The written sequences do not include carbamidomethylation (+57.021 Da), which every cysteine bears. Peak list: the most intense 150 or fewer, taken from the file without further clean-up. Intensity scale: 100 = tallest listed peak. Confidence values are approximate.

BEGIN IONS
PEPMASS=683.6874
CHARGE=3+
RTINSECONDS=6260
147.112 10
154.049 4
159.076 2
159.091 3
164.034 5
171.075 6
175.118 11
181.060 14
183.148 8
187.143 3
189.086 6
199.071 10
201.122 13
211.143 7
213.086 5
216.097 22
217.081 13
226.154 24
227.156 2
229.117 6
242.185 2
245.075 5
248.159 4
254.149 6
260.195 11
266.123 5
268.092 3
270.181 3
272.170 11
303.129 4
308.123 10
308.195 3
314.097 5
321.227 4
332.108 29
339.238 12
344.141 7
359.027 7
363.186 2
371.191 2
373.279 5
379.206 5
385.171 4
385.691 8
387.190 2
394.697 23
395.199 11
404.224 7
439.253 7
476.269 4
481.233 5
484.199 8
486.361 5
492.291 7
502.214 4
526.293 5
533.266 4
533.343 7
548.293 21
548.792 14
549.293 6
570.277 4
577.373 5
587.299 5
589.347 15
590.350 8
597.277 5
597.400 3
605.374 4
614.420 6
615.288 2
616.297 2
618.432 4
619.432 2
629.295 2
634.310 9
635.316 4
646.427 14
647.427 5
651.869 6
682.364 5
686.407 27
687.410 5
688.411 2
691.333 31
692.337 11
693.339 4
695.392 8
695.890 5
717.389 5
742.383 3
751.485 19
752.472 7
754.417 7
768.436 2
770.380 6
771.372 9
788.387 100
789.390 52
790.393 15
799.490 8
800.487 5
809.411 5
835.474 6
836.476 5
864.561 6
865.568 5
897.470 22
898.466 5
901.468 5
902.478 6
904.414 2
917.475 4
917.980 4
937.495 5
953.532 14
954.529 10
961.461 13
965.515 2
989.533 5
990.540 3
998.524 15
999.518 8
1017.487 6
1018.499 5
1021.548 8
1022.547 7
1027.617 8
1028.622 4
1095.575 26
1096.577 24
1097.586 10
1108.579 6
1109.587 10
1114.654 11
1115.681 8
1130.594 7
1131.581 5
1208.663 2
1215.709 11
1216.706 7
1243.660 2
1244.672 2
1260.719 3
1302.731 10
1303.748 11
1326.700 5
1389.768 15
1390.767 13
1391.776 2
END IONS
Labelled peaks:
| m/z | ion |
|---|---|
| 147.112 | y1 +K |
| 260.195 | y2 +L |
| 373.279 | y3 +L |
| 187.143 | y3(2+) |
| 486.361 | y4 +L |
| 614.420 | y5 +Q |
| 751.485 | y6 +H |
| 864.561 | y7 +L |
| 1027.617 | y8 +Y |
| 1114.654 | y9 +S |
| 1215.709 | y10 +T |
| 1302.731 | y11 +S |
| 651.869 | y11(2+) |
| 1389.768 | y12 +S |
| 695.392 | y12(2+) |
| 917.475 | y16(2+) |
| 216.097 | b2 +SQ |
| 303.129 | b3 +S |
| 242.185 | y2-H2O |
| 597.400 | y5-NH3 |
| 199.071 | b2-NH3 |
| 695.890 | y12(2+) M+1 |
| 865.568 | y7 M+1 |
| 917.980 | y16(2+) M+1 |
| 1028.622 | y8 M+1 |
| 1216.706 | y10 M+1 |
| 1390.767 | y12 M+1 |
| 1391.776 | y12 M+2 |
Shortlist:
- SQSEDLSSTSYLHQLLLK: 99%
PTMs: none
Precursor error: -1.1 ppm
Organism: Mytilus edulis
Precursor neutral mass: 2048.040 Da
Stretches of unproven order: S1-Q2, E4-L6
Another precursor seems to contribute: GTIDDIPKLPPLPGTETQR (3+, m/z 683.37): b2 159.076, y1 175.118, y3 404.224, b5 502.214, y4 533.266, y5 634.310, y6 691.333, y7 788.387, y8 901.468, y9 998.524, y10 1095.575, y11 1208.663, b12 1260.719

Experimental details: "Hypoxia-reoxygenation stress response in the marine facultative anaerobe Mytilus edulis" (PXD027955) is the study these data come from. Species of origin: Mytilus edulis. Sample details: material: digestive gland mitochondria; extract: phosphoprotein enrichment; treatment: hypoxia-reoxygenation (10 min anoxia, 15 min reoxygenation). Proteins were proteolysed with trypsin. Spectra were acquired on Q Exactive.